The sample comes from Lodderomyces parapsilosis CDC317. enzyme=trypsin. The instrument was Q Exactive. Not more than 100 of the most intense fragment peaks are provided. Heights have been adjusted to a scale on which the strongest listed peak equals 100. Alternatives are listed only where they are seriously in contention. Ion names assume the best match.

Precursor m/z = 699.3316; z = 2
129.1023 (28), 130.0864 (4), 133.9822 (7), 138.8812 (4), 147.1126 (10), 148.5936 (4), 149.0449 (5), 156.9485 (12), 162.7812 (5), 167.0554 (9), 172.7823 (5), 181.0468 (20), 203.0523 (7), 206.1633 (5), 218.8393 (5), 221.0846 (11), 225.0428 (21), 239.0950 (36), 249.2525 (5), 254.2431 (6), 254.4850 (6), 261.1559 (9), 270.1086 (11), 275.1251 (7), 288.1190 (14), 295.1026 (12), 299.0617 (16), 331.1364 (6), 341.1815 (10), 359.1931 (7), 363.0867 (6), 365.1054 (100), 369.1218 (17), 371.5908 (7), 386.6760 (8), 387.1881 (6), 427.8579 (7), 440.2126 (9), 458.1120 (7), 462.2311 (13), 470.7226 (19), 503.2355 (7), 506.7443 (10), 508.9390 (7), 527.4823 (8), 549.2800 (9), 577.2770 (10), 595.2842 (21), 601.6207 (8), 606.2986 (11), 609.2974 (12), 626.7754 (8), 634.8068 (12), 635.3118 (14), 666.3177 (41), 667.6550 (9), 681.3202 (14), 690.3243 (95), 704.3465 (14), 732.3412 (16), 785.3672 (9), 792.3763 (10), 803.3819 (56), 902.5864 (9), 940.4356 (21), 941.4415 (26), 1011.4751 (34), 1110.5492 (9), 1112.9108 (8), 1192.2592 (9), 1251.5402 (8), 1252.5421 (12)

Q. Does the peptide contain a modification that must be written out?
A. No modifications to list.

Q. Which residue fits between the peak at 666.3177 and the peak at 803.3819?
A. Delta = 137.0642; match: histidine (H) (residue mass 137.0589).

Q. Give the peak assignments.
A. 147.1126 = y1 +K | 261.1559 = y2 +N | 462.2311 = y5 +GGS | 609.2974 = y6 +F | 666.3177 = y7 +G | 803.3819 = y8 +H | 940.4356 = y9 +H | 470.7226 = y9^2 | 1011.4751 = y10 +A | 1110.5492 = y11 +V | 606.2986 = y12^2 +T | 634.8068 = y13^2 +G | 288.1190 = b3 +EGT | 387.1881 = b4 +V | 595.2842 = b6 +AH | 732.3412 = b7 +H | 1251.5402 = b13 | 129.1023 = y1-H2O | 130.0864 = y1-NH3 | 785.3672 = y8-H2O | 270.1086 = b3-H2O | 440.2126 = b5-H2O | 577.2770 = b6-H2O | 359.1931 = a4 | 704.3465 = a7 | 690.3243 = precursor-H2O^2 | 275.1251 = int. HH | 635.3118 = y13^2+i | 1252.5421 = b13+i

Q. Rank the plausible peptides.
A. EGTVAHHGFGGSNK (confidence 99%)

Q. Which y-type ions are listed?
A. y1, y2, y5, y6, y7, y8, y9, y10, y11, y12 and y13.

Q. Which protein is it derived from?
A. glucan endo-1,3-beta-D-glucosidase (TOS1, G8BGZ3, Candida parapsilosis), residues 288 to 301.